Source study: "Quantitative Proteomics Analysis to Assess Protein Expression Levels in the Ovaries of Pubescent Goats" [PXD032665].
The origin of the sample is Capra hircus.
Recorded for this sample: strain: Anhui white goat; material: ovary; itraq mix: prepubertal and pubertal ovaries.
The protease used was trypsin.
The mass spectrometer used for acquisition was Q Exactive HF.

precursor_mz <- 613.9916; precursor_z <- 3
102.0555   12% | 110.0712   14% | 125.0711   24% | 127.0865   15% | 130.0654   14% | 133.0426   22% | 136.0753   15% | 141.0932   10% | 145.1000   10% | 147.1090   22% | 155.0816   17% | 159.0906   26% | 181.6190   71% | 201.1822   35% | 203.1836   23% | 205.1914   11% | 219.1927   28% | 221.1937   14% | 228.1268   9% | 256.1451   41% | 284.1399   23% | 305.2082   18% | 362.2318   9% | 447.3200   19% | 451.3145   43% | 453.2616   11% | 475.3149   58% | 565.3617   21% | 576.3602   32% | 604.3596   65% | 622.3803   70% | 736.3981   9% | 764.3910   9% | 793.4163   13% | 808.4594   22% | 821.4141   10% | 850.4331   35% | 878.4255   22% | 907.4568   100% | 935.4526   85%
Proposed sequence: (itraq8)-LE(cam)C(cam)GGGPWGNK(itraq8) - unlikely
Precursor neutral mass: 1838.953 Da
Assigned peaks: [(133.0426, "imm. C(cam)"), (159.0906, "imm. W"), (451.3145, "y1"), (453.2616, "y5++"), (565.3617, "y2"), (576.3602, "a2"), (604.3596, "b2"), (622.3803, "y3"), (736.3981, "a3"), (764.3910, "b3"), (793.4163, "a4"), (808.4594, "y4"), (821.4141, "b4"), (850.4331, "a5"), (878.4255, "b5"), (907.4568, "a6"), (935.4526, "b6")]